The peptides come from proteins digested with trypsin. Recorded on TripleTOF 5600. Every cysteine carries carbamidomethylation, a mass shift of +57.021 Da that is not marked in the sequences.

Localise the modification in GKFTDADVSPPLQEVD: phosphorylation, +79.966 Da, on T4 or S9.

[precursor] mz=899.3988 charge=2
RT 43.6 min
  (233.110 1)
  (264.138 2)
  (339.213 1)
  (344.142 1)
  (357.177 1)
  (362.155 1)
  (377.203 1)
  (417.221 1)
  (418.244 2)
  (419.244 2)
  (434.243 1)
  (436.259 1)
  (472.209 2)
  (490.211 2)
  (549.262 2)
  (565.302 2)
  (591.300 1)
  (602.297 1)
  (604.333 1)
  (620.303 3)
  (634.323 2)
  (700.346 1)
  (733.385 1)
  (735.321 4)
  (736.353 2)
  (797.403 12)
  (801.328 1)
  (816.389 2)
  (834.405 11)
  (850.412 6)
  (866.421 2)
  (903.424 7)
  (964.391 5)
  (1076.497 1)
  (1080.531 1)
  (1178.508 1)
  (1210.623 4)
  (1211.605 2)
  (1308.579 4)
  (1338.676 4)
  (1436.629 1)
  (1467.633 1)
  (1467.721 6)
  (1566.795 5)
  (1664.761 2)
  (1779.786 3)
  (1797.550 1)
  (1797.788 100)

S9 is the site: GKFTDADVS(+79.97)PPLQEVD. When tested against b7 at 735.321, b8 at 834.405 and y8 at 964.391, the placement at S9 holds and the placement at T4 does not.

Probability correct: 0.99
Labelled peaks: y2 +VD (233.110), y3 +E (362.155), y4 +Q (490.211), y6 +PL (700.346), y7 +P (797.403), y8 +S(+79.97) (964.391), y10 +DV (1178.508), b4 (434.243), b5 +D (549.262), b6 +A (620.303), b7 +D (735.321), b8 +V (834.405), b12 (1308.579), b13 +Q (1436.629), b15 +EV (1664.761), y3-H2O (344.142), y4-H2O (472.209), y8-H3PO4 (866.421), y10-H3PO4 (1080.531), b4-NH3 (417.221), b6-H2O (602.297), b8-H2O (816.389), b9-H3PO4 (903.424), b12-H3PO4 (1210.623), b13-H3PO4 (1338.676), b14-H3PO4 (1467.721), b15-H3PO4 (1566.795), prec-H3PO4²⁺ (850.412), prec (1797.788), internal QEV (357.177)